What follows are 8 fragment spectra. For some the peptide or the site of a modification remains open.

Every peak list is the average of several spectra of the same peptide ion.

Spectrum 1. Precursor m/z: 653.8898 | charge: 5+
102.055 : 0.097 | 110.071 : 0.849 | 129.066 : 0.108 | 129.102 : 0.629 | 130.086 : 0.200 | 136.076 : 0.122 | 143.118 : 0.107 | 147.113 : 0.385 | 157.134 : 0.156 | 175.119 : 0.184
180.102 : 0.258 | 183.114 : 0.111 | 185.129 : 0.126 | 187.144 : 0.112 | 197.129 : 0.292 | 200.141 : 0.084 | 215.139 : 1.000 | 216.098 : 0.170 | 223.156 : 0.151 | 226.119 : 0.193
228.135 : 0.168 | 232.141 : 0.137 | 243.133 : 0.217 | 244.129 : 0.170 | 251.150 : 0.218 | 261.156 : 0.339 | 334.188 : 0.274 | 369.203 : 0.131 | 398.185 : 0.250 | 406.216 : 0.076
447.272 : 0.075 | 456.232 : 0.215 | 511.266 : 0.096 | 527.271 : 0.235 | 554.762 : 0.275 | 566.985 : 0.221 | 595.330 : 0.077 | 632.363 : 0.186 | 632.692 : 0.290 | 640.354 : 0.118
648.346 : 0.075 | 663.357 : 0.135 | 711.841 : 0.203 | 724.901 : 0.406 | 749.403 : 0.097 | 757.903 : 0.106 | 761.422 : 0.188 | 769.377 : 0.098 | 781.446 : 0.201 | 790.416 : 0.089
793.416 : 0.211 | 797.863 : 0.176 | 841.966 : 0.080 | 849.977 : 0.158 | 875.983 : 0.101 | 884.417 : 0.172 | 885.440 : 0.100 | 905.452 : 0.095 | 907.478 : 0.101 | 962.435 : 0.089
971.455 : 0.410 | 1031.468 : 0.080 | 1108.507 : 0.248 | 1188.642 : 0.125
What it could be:
1. EILN[Deamidated]TDSMHYHGSNAGN[Deamidated]GGTVHSDEIASHGR 75%
2. EILNTDSMHYHGSN[Deamidated]AGN[Deamidated]GGTVHSDEIASHGR 15%
Localization is not certain.
Ion assignments under the best match: 102.055 = a1, 110.071 = imm H, 136.076 = imm Y, 175.119 = y1, 215.139 = a2, 216.098 = internal-GGT, 232.141 = y2, 243.133 = b2, 369.203 = y3, 456.232 = y4, 527.271 = y5, 554.762 = y10^2, 640.354 = y6, 711.841 = y14^2, 797.863 = y16^2, 884.417 = y8, 962.435 = y20^2, 971.455 = y9, 1108.507 = y10

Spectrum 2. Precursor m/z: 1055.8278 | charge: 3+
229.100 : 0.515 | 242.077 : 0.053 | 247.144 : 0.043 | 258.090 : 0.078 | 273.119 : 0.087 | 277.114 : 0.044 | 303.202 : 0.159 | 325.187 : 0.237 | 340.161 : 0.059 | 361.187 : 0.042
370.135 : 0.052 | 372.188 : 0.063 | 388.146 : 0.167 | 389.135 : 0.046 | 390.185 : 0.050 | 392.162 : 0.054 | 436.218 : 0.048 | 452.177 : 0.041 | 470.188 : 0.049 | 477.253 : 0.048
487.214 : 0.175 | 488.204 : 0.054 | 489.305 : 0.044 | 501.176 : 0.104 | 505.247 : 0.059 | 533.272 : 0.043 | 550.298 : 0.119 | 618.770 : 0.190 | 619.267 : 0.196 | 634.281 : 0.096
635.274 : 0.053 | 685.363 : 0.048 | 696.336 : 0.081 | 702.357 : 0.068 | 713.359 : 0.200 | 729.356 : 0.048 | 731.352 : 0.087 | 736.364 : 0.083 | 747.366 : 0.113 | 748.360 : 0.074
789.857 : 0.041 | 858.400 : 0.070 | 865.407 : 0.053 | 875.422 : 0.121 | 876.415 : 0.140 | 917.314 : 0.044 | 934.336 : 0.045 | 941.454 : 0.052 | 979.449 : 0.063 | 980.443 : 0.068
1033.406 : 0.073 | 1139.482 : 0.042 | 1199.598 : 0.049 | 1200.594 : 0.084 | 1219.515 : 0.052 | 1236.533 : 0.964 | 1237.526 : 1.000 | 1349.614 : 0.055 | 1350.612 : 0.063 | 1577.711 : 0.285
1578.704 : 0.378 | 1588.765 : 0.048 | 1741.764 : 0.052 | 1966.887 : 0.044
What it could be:
1. DSGQVFLQPLN[Deamidated]PQYPMIPC[Carbamidomethyl]NESC[Carbamidomethyl]SVVGK 85%
2. DSGQVFLQPLNPQYPMIPC[Carbamidomethyl]N[Deamidated]ESC[Carbamidomethyl]SVVGK 10%
Localization is not certain.
PTMs: deamidation on N11, carbamidomethylation on C19 and carbamidomethylation on C23
Formula: C137H213N35O45S3
Bonds covered: 15 of 27
Residues whose order the peaks leave open: D1-Q4, P9-N11, P12-Y14, P15-M16, S22-C23, S24-V25, V26-K28
Ion assignments under the best match: 242.077 = b3-18, 273.119 = internal-SGQ, 303.202 = y3, 370.135 = b4-18, 372.188 = internal-SGQV, 388.146 = b4, 392.162 = internal-YPM, 470.188 = b5-17, 487.214 = b5, 489.305 = y5, 501.176 = internal-PC[Carbamidomethyl]NE, 505.247 = internal-YPMI, 618.770 = y11^2, 619.267 = y11^2 isotope, 634.281 = b6, 635.274 = b6 isotope, 729.356 = b7-18, 736.364 = y7, 747.366 = b7, 748.360 = b7 isotope, 858.400 = b8-17, 865.407 = y8, 875.422 = b8, 979.449 = y9, 980.443 = y9 isotope, 1139.482 = y10, 1200.594 = b11, 1219.515 = y11-17, 1236.533 = y11, 1237.526 = y11 isotope, 1349.614 = y12, 1350.612 = y12 isotope, 1577.711 = y14, 1578.704 = y14 isotope, 1588.765 = b14

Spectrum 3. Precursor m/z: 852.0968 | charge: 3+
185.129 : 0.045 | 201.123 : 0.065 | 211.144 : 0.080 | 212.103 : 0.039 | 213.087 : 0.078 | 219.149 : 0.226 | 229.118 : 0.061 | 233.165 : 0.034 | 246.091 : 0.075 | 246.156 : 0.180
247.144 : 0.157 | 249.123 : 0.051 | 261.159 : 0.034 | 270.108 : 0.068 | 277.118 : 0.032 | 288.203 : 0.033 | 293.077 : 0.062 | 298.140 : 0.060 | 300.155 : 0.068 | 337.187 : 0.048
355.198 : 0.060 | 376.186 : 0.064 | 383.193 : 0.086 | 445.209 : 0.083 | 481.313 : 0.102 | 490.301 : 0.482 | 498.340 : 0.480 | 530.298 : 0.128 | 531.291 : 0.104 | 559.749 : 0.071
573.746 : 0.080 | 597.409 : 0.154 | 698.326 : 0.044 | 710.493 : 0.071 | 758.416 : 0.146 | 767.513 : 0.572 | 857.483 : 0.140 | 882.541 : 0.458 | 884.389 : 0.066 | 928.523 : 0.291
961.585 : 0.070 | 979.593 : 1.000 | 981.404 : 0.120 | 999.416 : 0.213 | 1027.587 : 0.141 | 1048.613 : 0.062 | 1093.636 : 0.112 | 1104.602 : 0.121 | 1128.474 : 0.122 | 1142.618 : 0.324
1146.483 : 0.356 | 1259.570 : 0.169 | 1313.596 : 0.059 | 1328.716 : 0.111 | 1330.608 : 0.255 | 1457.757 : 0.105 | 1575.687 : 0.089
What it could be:
1. EFGINHDADFLAMNPN[Deamidated]GLVPLLR 99%
PTMs: deamidation on N16
Formula: C115H176N30O34S
Bonds covered: 15 of 22
Residues whose order the peaks leave open: E1-F2, G3-H6, D7-A8, P20-L21, L22-R23
Ion assignments: 185.129 = internal-LA, 211.144 = internal-PL, 212.103 = internal-NP, 213.087 = internal-PN[Deamidated], 233.165 = internal-FL-28, 246.091 = internal-MN, 249.123 = a2, 261.159 = internal-FL, 270.108 = internal-PN[Deamidated]G, 277.118 = b2, 288.203 = y2, 376.186 = internal-DFL, 383.193 = internal-PN[Deamidated]GL, 481.313 = y4-17, 490.301 = y9^2, 498.340 = y4, 573.746 = b10^2, 597.409 = y5, 698.326 = b6, 710.493 = y6, 767.513 = y7, 882.541 = y8, 884.389 = b8, 979.593 = y9, 981.404 = b9-18, 999.416 = b9, 1093.636 = y10, 1128.474 = b10-18, 1146.483 = b10, 1259.570 = b11, 1330.608 = b12, 1575.687 = b14

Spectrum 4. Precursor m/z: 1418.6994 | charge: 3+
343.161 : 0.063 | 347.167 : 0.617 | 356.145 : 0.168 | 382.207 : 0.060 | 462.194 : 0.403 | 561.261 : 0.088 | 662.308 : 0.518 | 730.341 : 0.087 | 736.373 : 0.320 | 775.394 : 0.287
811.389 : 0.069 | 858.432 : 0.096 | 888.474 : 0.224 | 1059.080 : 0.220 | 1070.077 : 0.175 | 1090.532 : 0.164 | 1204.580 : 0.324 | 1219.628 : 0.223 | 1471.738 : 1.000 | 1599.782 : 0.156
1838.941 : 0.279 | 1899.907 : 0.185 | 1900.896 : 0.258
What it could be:
1. DNLPEELNFKPVADAIFNGGLVGEN[Deamidated]GAPGINSDIITVDGDR 40%
2. DNLPEELNFKPVADAIFN[Deamidated]GGLVGENGAPGINSDIITVDGDR 40%
3. DNLPEELN[Deamidated]FKPVADAIFNGGLVGENGAPGINSDIITVDGDR 5%
Localization is not certain.
Ion assignments under the best match: 343.161 = b3, 347.167 = y3, 356.145 = internal-PEE, 382.207 = internal-PGIN, 462.194 = y4, 561.261 = y5, 662.308 = y6, 730.341 = internal-PEELNF, 736.373 = y14^2, 775.394 = y7, 811.389 = b7, 888.474 = y8, 1090.532 = y10, 1204.580 = y11, 1471.738 = y14, 1599.782 = y16, 1900.896 = y19

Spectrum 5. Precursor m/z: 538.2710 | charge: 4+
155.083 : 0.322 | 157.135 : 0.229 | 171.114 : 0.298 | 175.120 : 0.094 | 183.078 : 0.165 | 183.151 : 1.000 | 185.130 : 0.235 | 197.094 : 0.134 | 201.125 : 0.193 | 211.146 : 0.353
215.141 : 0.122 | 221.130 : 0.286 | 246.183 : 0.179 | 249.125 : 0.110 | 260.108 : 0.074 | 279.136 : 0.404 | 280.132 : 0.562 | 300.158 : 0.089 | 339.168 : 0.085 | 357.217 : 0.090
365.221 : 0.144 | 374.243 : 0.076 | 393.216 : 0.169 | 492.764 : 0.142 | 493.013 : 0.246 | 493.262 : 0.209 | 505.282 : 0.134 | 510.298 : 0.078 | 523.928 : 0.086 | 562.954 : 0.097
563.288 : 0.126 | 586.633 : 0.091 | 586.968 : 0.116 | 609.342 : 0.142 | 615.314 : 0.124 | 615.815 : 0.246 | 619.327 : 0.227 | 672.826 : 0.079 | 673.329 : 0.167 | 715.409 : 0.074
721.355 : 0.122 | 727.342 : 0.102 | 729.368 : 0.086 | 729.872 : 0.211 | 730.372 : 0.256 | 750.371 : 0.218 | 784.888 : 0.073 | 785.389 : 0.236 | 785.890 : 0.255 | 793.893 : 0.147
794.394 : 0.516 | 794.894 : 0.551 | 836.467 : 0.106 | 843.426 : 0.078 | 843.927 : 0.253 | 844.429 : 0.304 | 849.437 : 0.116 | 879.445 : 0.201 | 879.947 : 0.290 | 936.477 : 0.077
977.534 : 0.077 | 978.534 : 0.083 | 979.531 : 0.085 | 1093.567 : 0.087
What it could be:
1. E[Glu->pyro-Glu]APLAVELDHDKVMN[Deamidated]MQVK 99%
PTMs: cyclisation to pyroglutamate on E1 and deamidation on N15
Formula: C93H152N24O30S2
Bonds covered: 13 of 18
Residues whose order the peaks leave open: E1-A2, K12-N15, V18-K19
Ion assignments: 155.083 = a2, 183.078 = b2, 246.183 = y2, 280.132 = b3, 300.158 = internal-AVE, 357.217 = y3-17, 365.221 = a4, 374.243 = y3, 393.216 = b4, 492.764 = y17^4, 493.013 = y17^4 isotope, 493.262 = y17^4 2nd isotope, 505.282 = y4, 510.298 = internal-PLAVE, 562.954 = y14^3, 563.288 = y14^3 isotope, 586.633 = y15^3, 586.968 = y15^3 isotope, 615.815 = y10^2, 673.329 = y11^2, 721.355 = y12-17^2, 729.872 = y12^2, 730.372 = y12^2 isotope, 785.389 = y13-18^2, 785.890 = y13-17^2, 794.394 = y13^2, 794.894 = y13^2 isotope, 843.927 = y14^2, 844.429 = y14^2 isotope, 879.445 = y15^2, 879.947 = b16-18^2, 978.534 = y8, 979.531 = y8 isotope, 1093.567 = y9

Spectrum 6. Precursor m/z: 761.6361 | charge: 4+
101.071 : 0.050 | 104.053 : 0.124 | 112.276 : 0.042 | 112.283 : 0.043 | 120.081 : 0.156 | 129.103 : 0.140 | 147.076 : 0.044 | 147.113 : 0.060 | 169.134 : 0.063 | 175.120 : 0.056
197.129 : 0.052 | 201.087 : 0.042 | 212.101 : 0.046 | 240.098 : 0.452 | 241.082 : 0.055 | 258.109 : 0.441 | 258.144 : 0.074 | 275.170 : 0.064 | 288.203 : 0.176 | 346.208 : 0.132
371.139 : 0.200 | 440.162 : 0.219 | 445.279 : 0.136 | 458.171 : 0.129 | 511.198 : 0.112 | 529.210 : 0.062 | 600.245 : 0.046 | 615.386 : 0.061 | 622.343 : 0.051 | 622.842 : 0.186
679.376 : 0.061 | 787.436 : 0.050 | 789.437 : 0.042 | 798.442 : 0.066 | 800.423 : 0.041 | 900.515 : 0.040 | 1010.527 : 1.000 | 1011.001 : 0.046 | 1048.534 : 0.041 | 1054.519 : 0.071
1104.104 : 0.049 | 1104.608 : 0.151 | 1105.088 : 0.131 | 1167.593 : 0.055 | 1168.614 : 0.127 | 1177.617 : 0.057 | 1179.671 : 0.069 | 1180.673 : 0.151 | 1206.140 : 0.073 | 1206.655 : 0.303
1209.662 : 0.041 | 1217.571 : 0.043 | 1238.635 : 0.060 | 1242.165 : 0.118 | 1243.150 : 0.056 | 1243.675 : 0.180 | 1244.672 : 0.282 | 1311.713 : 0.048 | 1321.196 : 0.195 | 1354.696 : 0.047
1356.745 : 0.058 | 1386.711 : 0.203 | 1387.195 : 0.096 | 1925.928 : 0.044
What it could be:
1. EQMSAAGFTLAGADH[Oxidation]AIIPVM[Oxidation]LGDAVVAQK 85%
PTMs: oxidation on H15 and oxidation on M21
Formula: C132H215N35O43S2
Bonds covered: 10 of 29
Residues whose order the peaks leave open: E1-Q2, M3-I17, P19-M21, G23-D24, A25-V26
Ion assignments: 101.071 = imm Q, 104.053 = imm M, 120.081 = imm F, 129.103 = y1-18, 147.113 = y1, 240.098 = b2-18, 241.082 = b2-17, 258.109 = b2, 258.144 = y2-17, 275.170 = y2, 346.208 = y3, 371.139 = b3-18, 445.279 = y4, 458.171 = b4-18, 529.210 = b5-18, 600.245 = b6-18, 615.386 = y6, 622.343 = y12^2, 787.436 = y8, 900.515 = y9, 1179.671 = y12-64, 1217.571 = b13-18, 1243.675 = y12, 1356.745 = y13

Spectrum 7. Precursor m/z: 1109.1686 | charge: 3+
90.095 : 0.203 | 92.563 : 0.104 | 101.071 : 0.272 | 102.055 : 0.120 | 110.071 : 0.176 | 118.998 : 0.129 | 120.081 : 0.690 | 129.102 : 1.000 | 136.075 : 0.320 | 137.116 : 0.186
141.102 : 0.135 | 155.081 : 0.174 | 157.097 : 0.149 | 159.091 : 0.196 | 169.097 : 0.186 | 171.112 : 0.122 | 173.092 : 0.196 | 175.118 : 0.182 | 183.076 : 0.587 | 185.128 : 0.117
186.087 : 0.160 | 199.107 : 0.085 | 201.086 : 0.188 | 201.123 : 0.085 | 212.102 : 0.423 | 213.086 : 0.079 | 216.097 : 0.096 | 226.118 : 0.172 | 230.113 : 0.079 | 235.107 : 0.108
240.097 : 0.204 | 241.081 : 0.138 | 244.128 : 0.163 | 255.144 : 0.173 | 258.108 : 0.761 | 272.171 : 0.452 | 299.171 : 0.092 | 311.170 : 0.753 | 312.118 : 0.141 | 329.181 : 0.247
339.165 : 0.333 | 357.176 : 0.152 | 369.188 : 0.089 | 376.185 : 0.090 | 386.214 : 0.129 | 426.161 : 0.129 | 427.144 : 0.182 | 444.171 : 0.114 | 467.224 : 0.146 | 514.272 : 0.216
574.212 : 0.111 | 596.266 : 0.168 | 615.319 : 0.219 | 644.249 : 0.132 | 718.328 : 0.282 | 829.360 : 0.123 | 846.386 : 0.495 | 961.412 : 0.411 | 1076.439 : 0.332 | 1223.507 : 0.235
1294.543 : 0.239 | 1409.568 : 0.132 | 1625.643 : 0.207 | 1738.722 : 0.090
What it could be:
1. EAGVQEADFLANVDKLSEDAFDDQCTGANPR 99%
PTMs: none
Formula: C139H213N39O54S
Bonds covered: 17 of 30
Residues whose order the peaks leave open: E1-A2, Q5-K15, S17-E18, G27-A28
Ion assignments: 101.071 = imm Q, 102.055 = a1, 120.081 = imm F, 129.102 = internal-GV-28, 157.097 = internal-GV, 173.092 = a2, 175.118 = y1, 183.076 = b2-18, 185.128 = internal-LA, 186.087 = internal-AN, 201.086 = b2, 201.123 = internal-LS, 212.102 = internal-NP, 230.113 = a3, 240.097 = b3-18, 244.128 = internal-DK, 255.144 = y2-17, 258.108 = b3, 272.171 = y2, 299.171 = internal-LAN, 329.181 = a4, 339.165 = b4-18, 357.176 = b4, 369.188 = y3-17, 376.185 = internal-DFL, 386.214 = y3, 444.171 = internal-QEAD, 467.224 = b5-18, 514.272 = y5, 596.266 = b6-18, 615.319 = y6, 718.328 = y7, 829.360 = y8-17, 846.386 = y8, 961.412 = y9, 1076.439 = y10, 1223.507 = y11, 1294.543 = y12, 1409.568 = y13, 1625.643 = y15, 1738.722 = y16

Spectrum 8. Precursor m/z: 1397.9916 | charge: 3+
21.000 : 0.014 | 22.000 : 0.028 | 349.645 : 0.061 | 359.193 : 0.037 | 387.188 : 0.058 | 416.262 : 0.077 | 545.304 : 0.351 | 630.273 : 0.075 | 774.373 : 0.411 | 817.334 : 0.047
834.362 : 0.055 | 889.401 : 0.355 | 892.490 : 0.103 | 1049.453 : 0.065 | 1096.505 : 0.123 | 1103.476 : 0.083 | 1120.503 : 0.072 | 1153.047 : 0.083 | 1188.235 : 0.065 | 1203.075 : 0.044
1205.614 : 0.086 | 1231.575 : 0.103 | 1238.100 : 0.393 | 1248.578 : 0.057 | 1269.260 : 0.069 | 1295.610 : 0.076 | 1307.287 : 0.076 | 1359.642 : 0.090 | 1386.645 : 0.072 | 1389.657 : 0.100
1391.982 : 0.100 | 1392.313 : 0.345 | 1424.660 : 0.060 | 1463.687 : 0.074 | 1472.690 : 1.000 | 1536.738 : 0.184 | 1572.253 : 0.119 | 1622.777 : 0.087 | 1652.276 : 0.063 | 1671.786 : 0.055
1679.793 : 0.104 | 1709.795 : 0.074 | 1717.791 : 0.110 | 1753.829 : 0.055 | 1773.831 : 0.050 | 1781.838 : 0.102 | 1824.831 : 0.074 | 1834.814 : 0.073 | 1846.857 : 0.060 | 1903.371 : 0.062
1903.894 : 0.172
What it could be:
1. DSAINEGFNTAKPWADAVISNRPFAGNTGSVDDNDEIQR 90%
PTMs: none
Formula: C178H271N53O65
Bonds covered: 18 of 38
Residues whose order the peaks leave open: S2-I4, N5-E6, G7-F8, P13-A15, A17-V18, S20-R22, P23-S30, V31-D32, N34-D35, I37-R39
Ion assignments: 359.193 = a4, 387.188 = b4, 416.262 = y3, 545.304 = y4, 630.273 = b6, 774.373 = y6, 817.334 = b8-17, 834.362 = b8, 889.401 = y7, 1049.453 = b10, 1096.505 = y20^2, 1103.476 = y9, 1120.503 = b11, 1153.047 = y21^2, 1231.575 = b12-17, 1238.100 = y23^2, 1248.578 = b12, 1295.610 = y24^2, 1359.642 = y38^3, 1391.982 = parent-18^3, 1392.313 = parent-17^3, 1463.687 = y27-18^2, 1472.690 = y27^2, 1536.738 = y28^2, 1572.253 = y29^2, 1622.777 = y30^2, 1652.276 = b32^2, 1679.793 = y31^2, 1709.795 = b33^2, 1717.791 = b16, 1781.838 = y33^2, 1834.814 = y17, 1903.371 = y35^2, 1903.894 = y35^2 isotope

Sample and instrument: The sample material stems from Escherichia coli. Fragmentation | HCD.